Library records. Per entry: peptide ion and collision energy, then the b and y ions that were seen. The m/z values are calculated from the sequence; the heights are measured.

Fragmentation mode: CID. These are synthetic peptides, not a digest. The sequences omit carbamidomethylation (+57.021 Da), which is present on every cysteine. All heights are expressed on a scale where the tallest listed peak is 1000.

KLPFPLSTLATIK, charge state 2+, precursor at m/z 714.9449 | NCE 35
242.186[63] b2
260.197[15] y2
339.239[7] b3
361.245[20] y3
392.242[4] b7++
432.282[16] y4
472.295[229] y9++
486.307[65] b4
499.308[8] b9++
534.826[12] b10++
545.829[103] y10++
583.360[27] b5
585.350[46] b11++
594.355[594] y11++
641.892[35] b12++
646.413[30] y6
650.897[670] y12++
696.444[122] b6
733.445[54] y7
783.476[16] b7
846.529[35] y8
884.524[9] b8
943.582[750] y9
997.608[14] b9
1068.645[22] b10
1090.651[57] y10
1169.693[66] b11
1187.703[1000] y11
1282.777[52] b12
1300.787[89] y12

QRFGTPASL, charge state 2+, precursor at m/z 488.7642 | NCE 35
132.102[1] y1
219.134[291] y2
245.132[2] b4++
285.167[69] b2
290.171[11] y3
295.656[1] b5++
379.701[67] b7++
387.224[758] y4
423.217[1000] b8++
432.235[395] b3
488.271[2] y5
489.257[16] b4
545.293[17] y6
590.305[812] b5
687.357[6] b6
692.361[81] y7
758.394[396] b7
845.426[74] b8
848.462[5] y8

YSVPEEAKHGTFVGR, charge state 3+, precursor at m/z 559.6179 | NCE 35
166.108[1] y3++
175.119[3] y1
232.140[2] y2
251.103[30] b2
331.209[5] y3
350.171[8] b3
387.206[22] y7++
447.224[3] b4
451.254[7] y8++
452.724[2] b8++
478.277[11] y4
486.772[18] y9++
551.294[27] y10++
576.266[2] b5
579.325[6] y5
600.288[11] b11++
615.815[21] y11++
636.346[21] y6
664.341[1000] y12++
705.309[20] b6
713.875[141] y13++
723.357[12] b13++
757.392[78] y14++
773.405[30] y7
776.346[1] b7
901.500[3] y8
904.441[3] b8
972.537[4] y9
1041.500[1] b9
1101.580[1] y10
1230.623[1] y11
1327.675[1] y12

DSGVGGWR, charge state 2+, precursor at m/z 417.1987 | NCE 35
175.119[85] y1
203.066[90] b2
260.088[51] b3
287.658[5] y5++
316.169[25] y6++
359.156[521] b4
361.198[25] y2
416.178[1] b5
473.199[12] b6
475.241[1000] y4
574.310[56] y5
631.331[223] y6
659.278[14] b7

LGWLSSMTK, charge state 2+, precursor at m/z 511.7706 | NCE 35
147.113[6] y1
171.113[64] b2
248.160[45] y2
277.136[2] y5++
333.678[6] y6++
357.192[453] b3
379.201[38] y3
426.718[758] y7++
455.229[26] y8++
466.233[220] y4
470.276[278] b4
553.265[1000] y5
557.308[69] b5
644.340[31] b6
666.349[746] y6
775.381[21] b7
852.428[369] y7
876.428[38] b8
909.450[293] y8